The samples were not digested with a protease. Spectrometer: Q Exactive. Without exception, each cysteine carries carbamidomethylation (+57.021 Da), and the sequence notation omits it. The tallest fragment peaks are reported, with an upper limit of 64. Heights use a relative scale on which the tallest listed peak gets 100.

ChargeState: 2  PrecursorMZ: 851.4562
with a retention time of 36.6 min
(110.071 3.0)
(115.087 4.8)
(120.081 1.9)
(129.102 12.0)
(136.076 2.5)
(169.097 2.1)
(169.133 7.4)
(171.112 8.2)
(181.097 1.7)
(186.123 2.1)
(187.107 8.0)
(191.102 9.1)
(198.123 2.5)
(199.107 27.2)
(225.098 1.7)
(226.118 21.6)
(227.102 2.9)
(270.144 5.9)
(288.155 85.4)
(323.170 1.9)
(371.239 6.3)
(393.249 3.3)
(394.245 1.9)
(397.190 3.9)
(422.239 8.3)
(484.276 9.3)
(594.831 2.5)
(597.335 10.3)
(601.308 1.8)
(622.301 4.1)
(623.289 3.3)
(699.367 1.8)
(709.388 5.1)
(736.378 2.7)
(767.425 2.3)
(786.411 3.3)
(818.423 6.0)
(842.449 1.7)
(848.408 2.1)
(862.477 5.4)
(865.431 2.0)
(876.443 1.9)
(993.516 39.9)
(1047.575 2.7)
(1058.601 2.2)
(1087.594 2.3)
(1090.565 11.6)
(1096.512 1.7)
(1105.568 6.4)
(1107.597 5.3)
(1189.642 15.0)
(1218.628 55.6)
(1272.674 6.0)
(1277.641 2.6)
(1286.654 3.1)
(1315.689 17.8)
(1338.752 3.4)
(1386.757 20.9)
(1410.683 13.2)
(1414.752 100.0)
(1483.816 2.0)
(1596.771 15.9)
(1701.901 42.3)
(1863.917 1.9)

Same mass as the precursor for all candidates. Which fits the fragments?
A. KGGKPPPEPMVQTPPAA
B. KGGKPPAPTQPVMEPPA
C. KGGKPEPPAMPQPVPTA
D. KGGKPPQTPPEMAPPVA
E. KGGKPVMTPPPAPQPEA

C. Matched b and y ions stand at 2 for A, 3 for B, 14 for C, 2 for D and 4 for E.

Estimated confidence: firm
Ion assignments: 169.097: b2-NH3 | 171.112: internal PT-CO | 181.097: internal PT-H2O | 186.123: b2 | 191.102: y2 | 199.107: internal PT | 226.118: b3-NH3 | 227.102: internal PE | 270.144: y3-H2O | 288.155: y3 | 323.170: internal PQP | 371.239: b4 | 397.190: internal PPAM | 422.239: internal PQPV | 484.276: y5 | 597.335: b6 | 601.308: b12-NH3^2 | 622.301: internal PPAMPQ | 699.367: b14-NH3^2 | 709.388: y7 | 842.449: precursor-H2O^2 | 862.477: b9 | 993.516: b10 | 1090.565: b11 | 1105.568: y11 | 1218.628: b12 | 1315.689: b13 | 1386.757: a14 | 1414.752: b14 | 1701.901: precursor